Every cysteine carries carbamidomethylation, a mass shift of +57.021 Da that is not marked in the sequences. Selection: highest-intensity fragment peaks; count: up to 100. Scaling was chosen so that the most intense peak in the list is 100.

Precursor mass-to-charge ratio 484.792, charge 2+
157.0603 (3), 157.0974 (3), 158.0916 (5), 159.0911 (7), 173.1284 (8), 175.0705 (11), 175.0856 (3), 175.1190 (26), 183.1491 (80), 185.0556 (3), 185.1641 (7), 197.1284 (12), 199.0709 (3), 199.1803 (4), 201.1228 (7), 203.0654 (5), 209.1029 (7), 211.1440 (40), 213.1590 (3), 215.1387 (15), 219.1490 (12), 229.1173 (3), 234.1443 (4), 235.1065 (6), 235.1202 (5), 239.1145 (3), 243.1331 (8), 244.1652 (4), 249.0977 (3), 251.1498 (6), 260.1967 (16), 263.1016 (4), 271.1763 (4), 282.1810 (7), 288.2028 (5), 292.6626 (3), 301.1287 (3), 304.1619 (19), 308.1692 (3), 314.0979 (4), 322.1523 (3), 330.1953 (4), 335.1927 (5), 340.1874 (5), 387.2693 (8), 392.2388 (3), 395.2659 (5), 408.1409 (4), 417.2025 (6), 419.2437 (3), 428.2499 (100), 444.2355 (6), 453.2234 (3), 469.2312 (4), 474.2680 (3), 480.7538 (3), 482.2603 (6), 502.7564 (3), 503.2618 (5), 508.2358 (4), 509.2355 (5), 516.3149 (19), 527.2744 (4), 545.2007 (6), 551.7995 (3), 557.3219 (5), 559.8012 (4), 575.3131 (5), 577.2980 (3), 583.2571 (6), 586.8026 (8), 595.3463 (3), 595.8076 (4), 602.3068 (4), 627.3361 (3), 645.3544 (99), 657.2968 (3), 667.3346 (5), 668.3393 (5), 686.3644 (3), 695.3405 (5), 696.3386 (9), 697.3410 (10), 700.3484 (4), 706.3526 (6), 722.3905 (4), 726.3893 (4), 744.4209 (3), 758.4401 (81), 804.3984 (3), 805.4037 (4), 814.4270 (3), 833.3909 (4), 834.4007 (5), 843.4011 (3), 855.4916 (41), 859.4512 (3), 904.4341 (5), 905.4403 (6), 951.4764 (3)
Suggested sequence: LPIEEVIR
Conf.: 99%
Lower-ranked matches: none
Explained intensity: 59%
Bond coverage: 7 of 7
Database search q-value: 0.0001
Source protein: Cyclic dehypoxanthine futalosine synthase (mqnC, O66979)
Labelled peaks:
158.0916  y1-NH3
175.1190  y1
183.1491  a2
185.1641  int. VI-CO
201.1228  int. EV-CO
211.1440  b2
213.1590  int. VI
215.1387  int. IE-CO
229.1173  int. EV
243.1331  int. IE
271.1763  y2-NH3
288.2028  y2
340.1874  int. PIE
387.2693  y3
419.2437  y7-H2O 2+
428.2499  y7 2+
469.2312  int. PIEE
516.3149  y4
645.3544  y5
758.4401  y6
855.4916  y7

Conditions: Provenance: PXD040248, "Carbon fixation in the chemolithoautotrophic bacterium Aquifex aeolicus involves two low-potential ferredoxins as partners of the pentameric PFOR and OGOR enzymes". Sample: Aquifex aeolicus. enzyme=trypsin. Spectra from Q Exactive, fragmentation method HCD.